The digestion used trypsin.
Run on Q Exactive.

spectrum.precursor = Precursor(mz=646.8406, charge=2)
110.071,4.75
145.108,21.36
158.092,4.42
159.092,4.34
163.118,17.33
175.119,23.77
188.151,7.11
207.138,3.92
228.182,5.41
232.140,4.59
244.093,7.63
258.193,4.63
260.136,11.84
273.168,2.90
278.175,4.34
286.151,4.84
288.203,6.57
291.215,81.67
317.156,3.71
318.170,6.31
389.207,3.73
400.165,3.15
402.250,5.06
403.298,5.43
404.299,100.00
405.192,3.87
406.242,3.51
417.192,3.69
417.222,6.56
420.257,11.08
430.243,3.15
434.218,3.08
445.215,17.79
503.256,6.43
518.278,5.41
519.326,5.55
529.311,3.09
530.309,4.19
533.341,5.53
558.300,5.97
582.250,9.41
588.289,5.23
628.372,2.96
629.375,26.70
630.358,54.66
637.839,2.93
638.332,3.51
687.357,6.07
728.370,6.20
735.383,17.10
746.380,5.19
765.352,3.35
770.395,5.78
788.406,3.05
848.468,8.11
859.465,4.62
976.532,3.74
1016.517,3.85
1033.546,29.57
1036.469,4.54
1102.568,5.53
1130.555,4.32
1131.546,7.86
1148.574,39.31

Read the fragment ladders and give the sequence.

A precursor at m/z 646.8406 with charge 2+ means a neutral mass of 1291.667 Da.

y series, reading in from the C-terminus, initial value water plus a proton (19.018):
y1 175.119: +156.101 = R
y3 434.218: +259.099 = perhaps C(+57.02) + V, or M + Q (order unknown)
y(n) 735.383: +301.165 = an unassigned stretch
y(n) 848.468: +113.085 = L/I
y(n) 976.532: +128.064 = Q
y(n) 1033.546: +57.014 = G
Delta mass, final y ion to intact peptide (MH+): 259.13 = possibly D, after taking off the terminal +144.10

Start at 1.007 (a proton) and follow the b series from the N-terminus:
b1 260.136: +259.129 = possibly D, after taking off the terminal +144.10
b2 317.156: +57.020 = G
b3 445.215: +128.059 = Q
b4 558.300: +113.085 = L/I
b6 746.380: +188.080 = perhaps G + M, or S + T (order unknown)
b7 859.465: +113.085 = L/I
Delta (MH+ - H2O - last b): 415.20 = an unassigned stretch

Partial sequence: [259.129]GQL[188.080]L[259.099]R. Read L as L or I.

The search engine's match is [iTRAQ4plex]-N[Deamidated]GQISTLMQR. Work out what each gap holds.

259.129 Da is [iTRAQ4plex]-N[Deamidated], whose residues add up to 259.129.
188.080 Da is ST, whose residues add up to 188.080.
259.099 Da is MQ, whose residues add up to 259.099.
Peptide mass: 1291.668 Da (calculated).

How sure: 99%
Ion assignments:
175.12 y1
434.22 y3
735.38 y6
848.47 y7
976.53 y8
1033.55 y9
260.14 b1
317.16 b2
445.22 b3
558.30 b4
746.38 b6
859.47 b7
158.09 y1-NH3
286.15 y2-NH3
417.19 y3-NH3
1016.52 y9-NH3
728.37 b6-H2O
232.14 a1
417.22 a3
530.31 a4
637.84 prec-H2O++
638.33 prec-NH3++
145.11 whole tag